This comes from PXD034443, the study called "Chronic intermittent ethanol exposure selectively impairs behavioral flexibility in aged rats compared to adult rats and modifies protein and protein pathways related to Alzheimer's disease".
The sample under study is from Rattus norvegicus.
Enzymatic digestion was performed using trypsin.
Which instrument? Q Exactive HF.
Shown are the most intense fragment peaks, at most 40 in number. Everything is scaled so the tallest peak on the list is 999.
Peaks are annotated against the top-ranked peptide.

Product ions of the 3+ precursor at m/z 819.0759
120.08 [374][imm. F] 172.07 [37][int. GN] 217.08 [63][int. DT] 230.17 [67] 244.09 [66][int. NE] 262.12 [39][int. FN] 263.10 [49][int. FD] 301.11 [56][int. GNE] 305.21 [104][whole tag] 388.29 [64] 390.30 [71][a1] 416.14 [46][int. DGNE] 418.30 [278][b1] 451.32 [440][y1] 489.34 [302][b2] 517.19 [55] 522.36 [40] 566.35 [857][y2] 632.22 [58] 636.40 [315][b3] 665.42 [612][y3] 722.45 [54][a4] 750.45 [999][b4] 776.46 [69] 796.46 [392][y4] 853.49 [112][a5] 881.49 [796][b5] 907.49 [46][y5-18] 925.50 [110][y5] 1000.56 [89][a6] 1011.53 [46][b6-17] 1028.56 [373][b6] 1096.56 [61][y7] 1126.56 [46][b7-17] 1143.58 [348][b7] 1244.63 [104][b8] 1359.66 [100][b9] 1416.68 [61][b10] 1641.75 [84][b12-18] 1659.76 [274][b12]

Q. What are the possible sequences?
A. [TMTpro]-IAFNMFDTDGNEMVDK[TMTpro] - 0.99

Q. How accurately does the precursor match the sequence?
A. Calculation gives m/z 819.0758, hence an error of +0.1 ppm.

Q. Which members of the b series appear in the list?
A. b1, b2, b3, b4, b5, b6, b7, b8, b9, b10 and b12.

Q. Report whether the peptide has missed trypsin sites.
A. Count: 0.